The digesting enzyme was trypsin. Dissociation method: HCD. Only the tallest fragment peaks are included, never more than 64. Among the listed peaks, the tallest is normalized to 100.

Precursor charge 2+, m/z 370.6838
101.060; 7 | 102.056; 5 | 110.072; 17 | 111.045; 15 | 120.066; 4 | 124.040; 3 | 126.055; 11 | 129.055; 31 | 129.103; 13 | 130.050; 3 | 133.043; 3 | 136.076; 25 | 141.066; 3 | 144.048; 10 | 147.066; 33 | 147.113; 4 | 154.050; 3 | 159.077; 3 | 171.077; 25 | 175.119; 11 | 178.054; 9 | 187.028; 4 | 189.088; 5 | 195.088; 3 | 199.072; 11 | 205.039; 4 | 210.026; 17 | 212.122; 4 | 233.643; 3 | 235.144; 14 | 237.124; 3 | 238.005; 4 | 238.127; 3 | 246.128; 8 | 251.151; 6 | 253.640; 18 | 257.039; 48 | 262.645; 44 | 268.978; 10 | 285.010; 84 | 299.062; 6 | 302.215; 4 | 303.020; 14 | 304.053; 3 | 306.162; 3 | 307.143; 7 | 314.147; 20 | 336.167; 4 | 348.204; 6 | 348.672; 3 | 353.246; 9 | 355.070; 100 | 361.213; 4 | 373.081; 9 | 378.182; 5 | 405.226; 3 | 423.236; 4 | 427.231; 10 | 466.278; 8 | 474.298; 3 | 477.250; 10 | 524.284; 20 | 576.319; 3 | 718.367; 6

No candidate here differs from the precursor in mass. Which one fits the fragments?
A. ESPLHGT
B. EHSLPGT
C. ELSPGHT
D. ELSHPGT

Answer: A, ESPLHGT. Count the b and y ions that match: 6 for A, 2 for B, 3 for C and 2 for D.

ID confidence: 99%
Fragment annotation:
- 262.645: y5++
- 524.284: y5+
- 314.147: y3+
- 253.640: y5-H2O++
- 110.072: imm(H)
- 199.072: b2-H2O+
- 427.231: y4+
- 348.204: int PLH
- 189.088: a2+
- 102.056: a1+
- 120.066: y1+
- 159.077: y2-H2O+
- 306.162: y6++
- 405.226: int PLHG